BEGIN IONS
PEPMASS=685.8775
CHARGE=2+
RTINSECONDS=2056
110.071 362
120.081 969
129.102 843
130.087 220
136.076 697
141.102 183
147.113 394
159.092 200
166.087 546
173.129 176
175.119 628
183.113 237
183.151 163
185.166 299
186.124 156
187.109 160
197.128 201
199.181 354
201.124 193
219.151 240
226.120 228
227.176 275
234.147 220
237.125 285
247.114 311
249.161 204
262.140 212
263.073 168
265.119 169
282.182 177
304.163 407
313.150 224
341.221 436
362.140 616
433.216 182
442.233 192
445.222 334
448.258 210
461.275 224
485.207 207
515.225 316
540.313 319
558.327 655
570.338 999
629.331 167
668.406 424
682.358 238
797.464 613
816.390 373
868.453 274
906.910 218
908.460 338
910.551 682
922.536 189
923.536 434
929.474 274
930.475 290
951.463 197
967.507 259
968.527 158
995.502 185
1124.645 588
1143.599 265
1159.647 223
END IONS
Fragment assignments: 175.119 = y1 +R, 570.338 = y5, 797.464 = y7 +NI, 910.551 = y8 +L, 1124.645 = y10 +DV, 247.114 = b2 +VM[Oxidation], 362.140 = b3 +D, 183.113 = b2-CH4SO, 282.182 = int(IPA), 341.221 = int(LNI), 442.233 = int(DVLN)
Top hit: VM[Oxidation]DVLNIPAVQR
Confidence in the match: almost certain
Not ruled out: none in contention
Molecular formula: C59H103N17O18S | Precursor error: +1.2 ppm | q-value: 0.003 | Protein match: Dynein heavy chain, cytoplasmic (Dhc64C, P37276) | Protein positions: 1578-1589 | Taxon: Drosophila melanogaster | Precursor neutral mass: 1369.740 Da | Order not shown by the fragments: V1-M2, N6-I7, P8-Q11

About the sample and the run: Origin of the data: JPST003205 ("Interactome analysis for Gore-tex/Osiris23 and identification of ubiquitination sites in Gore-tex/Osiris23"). Organism of origin: Drosophila melanogaster. Experimental condition: strain: Schneider 2 (S2) cells; material: cultured cells; medium: Sf-900II serum-free medium. Protein digestion was performed with trypsin.